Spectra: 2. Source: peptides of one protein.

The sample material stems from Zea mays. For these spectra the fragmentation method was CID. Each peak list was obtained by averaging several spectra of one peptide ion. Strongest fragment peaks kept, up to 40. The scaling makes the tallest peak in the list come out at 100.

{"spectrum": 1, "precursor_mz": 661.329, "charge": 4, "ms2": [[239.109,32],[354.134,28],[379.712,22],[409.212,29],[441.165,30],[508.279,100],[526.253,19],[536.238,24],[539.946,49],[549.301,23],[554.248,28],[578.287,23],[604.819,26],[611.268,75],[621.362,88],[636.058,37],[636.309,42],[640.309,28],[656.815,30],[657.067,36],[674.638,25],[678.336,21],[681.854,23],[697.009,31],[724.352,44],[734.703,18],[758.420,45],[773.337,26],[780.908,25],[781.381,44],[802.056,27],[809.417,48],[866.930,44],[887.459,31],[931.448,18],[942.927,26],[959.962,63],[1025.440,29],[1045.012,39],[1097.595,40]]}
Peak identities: 508.279 [y4]; 621.362 [y5]; 611.268 [b6]; 959.962 [y17(2+)]; 539.946 [y14(3+)]; 809.417 [y14(2+)]; 758.420 [y6]; 724.352 [b7]; 866.930 [y15(2+)]; 636.309 [y23(4+) isotope]; 1097.595 [y9]; 1045.012 [y19(2+)]; 636.058 [y23(4+)]; 657.067 [precursor-NH3(4+)]; 239.109 [b2]; 887.459 [y7]; 697.009 [y19(3+)]; 656.815 [precursor-H2O(4+)]; 441.165 [b4]; 1025.440 [b10]; 409.212 [y3]; 640.309 [y17(3+)]; 554.248 [b5]; 354.134 [b3]; 802.056 [y22(3+)]; 773.337 [b15(2+)]; 942.927 [b18(2+)]; 604.819 [y10-NH3(2+)]; 674.638 [b19(3+)]; 780.908 [y13(2+)]; 536.238 [b5-H2O]; 681.854 [y11(2+)]; 549.301 [y9(2+)]; 578.287 [y15(3+)]; 379.712 [y6(2+)]; 526.253 [a5]; 931.448 [y16(2+)]; 734.703 [y20(3+)]
Sequences that fit:
* THDSIGLGEDGPTHQPIEHLVSFR [0.99]

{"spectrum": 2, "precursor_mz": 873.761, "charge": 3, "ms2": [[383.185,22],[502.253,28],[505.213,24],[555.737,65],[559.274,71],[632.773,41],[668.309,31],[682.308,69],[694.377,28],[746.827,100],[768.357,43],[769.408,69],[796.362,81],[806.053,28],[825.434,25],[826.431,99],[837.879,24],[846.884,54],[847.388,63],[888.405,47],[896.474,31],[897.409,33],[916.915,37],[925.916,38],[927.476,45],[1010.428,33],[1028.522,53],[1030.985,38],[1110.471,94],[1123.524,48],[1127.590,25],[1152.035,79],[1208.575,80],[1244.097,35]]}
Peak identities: 746.827 [b14(2+)]; 826.431 [y9]; 1110.471 [b10]; 796.362 [b15(2+)]; 1208.575 [b24(2+)]; 1152.035 [b23(2+)]; 559.274 [y6]; 682.308 [b13(2+)]; 769.408 [y8]; 555.737 [b10(2+)]; 847.388 [b16(2+) isotope]; 846.884 [b16(2+)]; 1028.522 [y11]; 1123.524 [b22(2+)]; 888.405 [b17-H2O(2+)]; 927.476 [y10]; 632.773 [b12(2+)]; 925.916 [b18(2+)]; 1030.985 [b20(2+)]; 916.915 [b18-H2O(2+)]; 1244.097 [b25(2+)]; 897.409 [b17(2+)]; 502.253 [y5]; 1127.590 [y12]; 837.879 [b16-H2O(2+)]; 505.213 [b9(2+)]; 383.185 [internal-PGVE]
Sequences that fit:
* TPGHPENFETPGVEVTTGPLGQGIAN [0.99]

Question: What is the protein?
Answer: Transketolase, chloroplastic (Q7SIC9).

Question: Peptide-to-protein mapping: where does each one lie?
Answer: TPGHPENFETPGVEVTTGPLGQGIAN (110-135), THDSIGLGEDGPTHQPIEHLVSFR (473-496).

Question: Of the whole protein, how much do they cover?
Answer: Residues covered: 50; residues in the protein: 675; coverage: 7%.